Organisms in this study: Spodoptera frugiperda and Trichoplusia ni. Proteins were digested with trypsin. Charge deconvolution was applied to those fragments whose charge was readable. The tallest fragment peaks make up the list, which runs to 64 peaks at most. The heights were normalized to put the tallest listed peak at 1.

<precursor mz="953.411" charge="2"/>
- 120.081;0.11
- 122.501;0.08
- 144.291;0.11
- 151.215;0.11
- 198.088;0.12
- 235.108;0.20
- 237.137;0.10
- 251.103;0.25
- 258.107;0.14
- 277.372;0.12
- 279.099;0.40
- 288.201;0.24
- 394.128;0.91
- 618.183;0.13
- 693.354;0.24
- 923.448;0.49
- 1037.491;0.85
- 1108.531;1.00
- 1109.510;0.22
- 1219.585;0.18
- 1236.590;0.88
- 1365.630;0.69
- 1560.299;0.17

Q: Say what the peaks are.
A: 120.081 (imm F), 251.103 (a2+), 258.107 (int(EQ)), 279.099 (b2+), 288.201 (y2+), 394.128 (b3+), 693.354 (y5+), 923.448 (y7+), 1037.491 (y8+), 1108.531 (y9+), 1236.590 (y10+), 1365.630 (y11+)

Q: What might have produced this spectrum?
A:
- DYDFEQANTEFEELR 99%

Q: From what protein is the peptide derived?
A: Large ribosomal subunit protein eL18 (LOC118272864, A0A9R0ET10, Spodoptera frugiperda), residues 337 to 351 (other genes whose proteins hold it: 2).

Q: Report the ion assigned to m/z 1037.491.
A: The peak at m/z 1037.491 is the ion y8+, which here means the last 8 residues (NTEFEELR), charge 1+.

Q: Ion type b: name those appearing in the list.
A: b2 and b3.